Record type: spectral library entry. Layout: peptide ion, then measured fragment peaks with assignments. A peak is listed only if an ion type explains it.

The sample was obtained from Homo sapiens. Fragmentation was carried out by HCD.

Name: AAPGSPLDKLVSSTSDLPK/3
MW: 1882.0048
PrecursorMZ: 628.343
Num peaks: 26
115.087 46 a2+
129.102 45 y1-H2O+
143.082 26 b2+
147.113 18 y1+
226.119 10 int. APG
226.156 18 y2-H2O+
242.114 44 int. PGS
244.166 100 y2+
326.171 18 int. PLD
357.253 19 y3+
452.252 14 int. PGSPL
454.267 22 y4-H2O+
559.307 9 y5+
580.987 18 y17+++
660.359 15 y6+
666.421 8 int. PLDKLV
693.380 9 y13-NH3++
747.389 25 y7+
750.418 31 y14++
793.945 8 y15++
794.444 12 y15++ isotope
822.453 23 y16++
834.421 92 y8+
870.976 19 y17++
933.491 48 y9+
1046.567 19 y10+
Confidence: firm, 99%

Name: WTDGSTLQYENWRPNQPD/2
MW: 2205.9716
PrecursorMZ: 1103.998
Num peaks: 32
101.071 11 Imm-Q
136.076 28 Imm-Y
159.092 95 Imm-W
212.103 22 int. PN
215.139 11 int. TL
217.082 14 int. TD
231.098 57 y2+
242.151 12 int. LQ
260.140 16 a2+
288.134 25 b2+
340.162 49 int. PNQ
341.142 13 y3-H2O+
361.135 9 int. TDGS
403.162 11 b3+
570.250 22 y5+
709.331 14 y6-NH3+
726.352 62 y6+
743.332 11 b7-H2O+
912.430 36 y7+
1009.446 13 y8-NH3+
1026.475 55 y8+
1137.504 9 y9-H2O+
1138.496 12 y9-NH3+
1155.521 60 y9+
1301.556 15 y10-NH3+
1318.583 100 y10+
1428.631 14 y11-H2O+
1429.622 38 y11-NH3+
1446.643 60 y11+
1559.727 32 y12+
1637.727 14 b13+
1660.775 21 y13+
Confidence: firm, 99%